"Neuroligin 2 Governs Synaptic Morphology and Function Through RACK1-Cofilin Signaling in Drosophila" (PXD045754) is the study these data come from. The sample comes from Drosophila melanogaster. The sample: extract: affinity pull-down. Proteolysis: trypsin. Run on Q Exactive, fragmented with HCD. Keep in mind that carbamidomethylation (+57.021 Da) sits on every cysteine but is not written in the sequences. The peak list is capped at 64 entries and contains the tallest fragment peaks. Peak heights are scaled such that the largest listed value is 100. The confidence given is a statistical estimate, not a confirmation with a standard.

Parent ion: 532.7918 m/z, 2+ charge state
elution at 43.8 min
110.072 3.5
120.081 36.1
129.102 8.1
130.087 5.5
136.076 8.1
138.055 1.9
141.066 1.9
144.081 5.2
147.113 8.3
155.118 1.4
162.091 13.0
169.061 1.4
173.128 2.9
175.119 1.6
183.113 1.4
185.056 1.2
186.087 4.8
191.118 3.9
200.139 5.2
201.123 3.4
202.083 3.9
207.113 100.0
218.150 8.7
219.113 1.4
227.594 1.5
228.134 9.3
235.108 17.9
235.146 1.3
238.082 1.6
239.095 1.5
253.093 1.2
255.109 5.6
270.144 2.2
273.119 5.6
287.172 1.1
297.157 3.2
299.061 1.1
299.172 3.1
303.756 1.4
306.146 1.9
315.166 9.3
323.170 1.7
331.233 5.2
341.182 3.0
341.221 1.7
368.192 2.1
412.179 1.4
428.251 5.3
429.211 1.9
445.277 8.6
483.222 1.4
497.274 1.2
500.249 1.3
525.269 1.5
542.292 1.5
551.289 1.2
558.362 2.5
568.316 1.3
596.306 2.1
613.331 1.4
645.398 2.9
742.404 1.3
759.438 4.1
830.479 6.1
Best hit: SFANSINLAK (prob. 99%)
Formula: C47H77N13O15 | Precursor mass error: +2.7 ppm | Intensity explained: 79% | Bonds covered: 8 of 9 | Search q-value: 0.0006 | Protein match: Maternal protein exuperantia (exu, P28750) | Protein's organism: Drosophila melanogaster | Measured neutral mass: 1063.569 Da | Residues whose order the peaks leave open: S1-F2
Fragment assignments: immonium F = 120.081; y1-H2O = 129.102; y1-NH3 = 130.087; y1 = 147.113; internal-AN = 186.087; internal-FA-CO = 191.118; y2-H2O = 200.139; y2-NH3 = 201.123; internal-NS = 202.083; a2 = 207.113; y2 = 218.150; internal-FA = 219.113; internal-IN = 228.134; b2 = 235.108; internal-ANS-H2O = 255.109; internal-ANS = 273.119; internal-NSI-H2O = 297.157; internal-NLA = 299.172; b3 = 306.146; internal-NSI = 315.166; y3 = 331.233; internal-INL = 341.221; y4-NH3 = 428.251; internal-NSIN = 429.211; y4 = 445.277; y5 = 558.362; y6 = 645.398; y7-NH3 = 742.404; y7 = 759.438; y8 = 830.479